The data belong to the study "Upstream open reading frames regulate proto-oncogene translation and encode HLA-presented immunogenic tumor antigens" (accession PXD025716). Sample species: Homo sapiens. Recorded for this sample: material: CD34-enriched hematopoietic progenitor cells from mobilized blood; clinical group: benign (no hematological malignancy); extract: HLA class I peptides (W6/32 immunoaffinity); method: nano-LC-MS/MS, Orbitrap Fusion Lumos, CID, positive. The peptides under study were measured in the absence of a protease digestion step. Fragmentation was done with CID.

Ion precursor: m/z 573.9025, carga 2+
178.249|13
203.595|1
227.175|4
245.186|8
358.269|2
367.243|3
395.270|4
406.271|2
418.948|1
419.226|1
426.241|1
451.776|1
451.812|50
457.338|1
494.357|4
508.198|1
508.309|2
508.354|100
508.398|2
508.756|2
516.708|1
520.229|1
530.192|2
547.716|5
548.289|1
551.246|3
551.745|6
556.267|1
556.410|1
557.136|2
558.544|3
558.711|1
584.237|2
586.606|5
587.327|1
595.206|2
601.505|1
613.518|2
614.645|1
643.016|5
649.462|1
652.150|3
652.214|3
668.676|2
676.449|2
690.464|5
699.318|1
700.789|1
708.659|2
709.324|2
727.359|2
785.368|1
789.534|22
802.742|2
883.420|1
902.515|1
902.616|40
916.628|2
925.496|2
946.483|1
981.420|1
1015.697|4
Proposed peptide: IPRPILVLLL
Confidence: 99%
Could also be: nothing close
Molecular formula: C57H103N13O11 | Precursor mass error: +0.4 ppm | Bond coverage: 5 of 9 | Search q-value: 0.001 | Order not shown by the fragments: I1-R3, P4-L6
What each peak is: y2 (245.19), y3 (358.27), y4 (457.34), b3 (367.24), b6 (690.46), b7 (789.53), b7^2+ (395.27), b8 (902.62), b8^2+ (451.81), b9 (1015.70), b9^2+ (508.35), y2-H2O (227.18), int(PILVLL) (649.46), int(PRPILV) (676.45)